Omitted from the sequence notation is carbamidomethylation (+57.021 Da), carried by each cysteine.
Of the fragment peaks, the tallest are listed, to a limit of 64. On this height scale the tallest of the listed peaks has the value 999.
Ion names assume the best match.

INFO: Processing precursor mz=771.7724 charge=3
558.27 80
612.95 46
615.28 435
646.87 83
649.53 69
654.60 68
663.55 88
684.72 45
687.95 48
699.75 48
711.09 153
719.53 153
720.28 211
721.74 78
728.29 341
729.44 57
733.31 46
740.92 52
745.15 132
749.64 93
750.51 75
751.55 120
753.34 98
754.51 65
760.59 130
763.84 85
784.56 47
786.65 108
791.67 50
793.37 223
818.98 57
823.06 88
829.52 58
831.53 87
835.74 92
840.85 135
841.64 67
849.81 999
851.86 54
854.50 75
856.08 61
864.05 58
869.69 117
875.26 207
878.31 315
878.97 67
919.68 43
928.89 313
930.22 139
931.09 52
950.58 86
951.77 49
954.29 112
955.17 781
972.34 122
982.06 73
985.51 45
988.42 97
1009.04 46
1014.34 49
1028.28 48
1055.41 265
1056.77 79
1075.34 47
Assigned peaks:
y6: 558.27
y7: 615.28
b13++: 663.55
b14++: 720.28
y8: 728.29
y8 iso1: 729.44
b15++: 793.37
b16-H2O++: 840.85
b16++: 849.81
y9: 875.26
b17++: 878.31
y18++: 928.89
y19++: 972.34
y10: 988.42
b21++: 1055.41
Peptide call: AGLQSPNRPIGSFLFLGPTGVGK - 0.90
Formula: C106H169N29O29; Theoretical neutral mass: 2312.2641 Da; Mass error: +13.5 ppm; Bond coverage: 8 of 22; Taxon: Trichococcus patagoniensis; Residues the ladder does not order: A1-Q4, P6-F13, P18-V21, G22-K23

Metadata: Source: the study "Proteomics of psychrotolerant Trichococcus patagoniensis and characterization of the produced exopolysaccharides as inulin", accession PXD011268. Source species: Trichococcus patagoniensis. Recorded for this sample: strain: DSM 18806T; material: cells; treatment: growth at 0 °C; extract: French press lysate, in-gel tryptic digest; fraction: gel slice b. The peptides come from proteins digested with trypsin. Peptides were fragmented with CID and the spectra were recorded on LTQ Orbitrap. Fragment masses are of low resolution, good to about 0.5 m/z.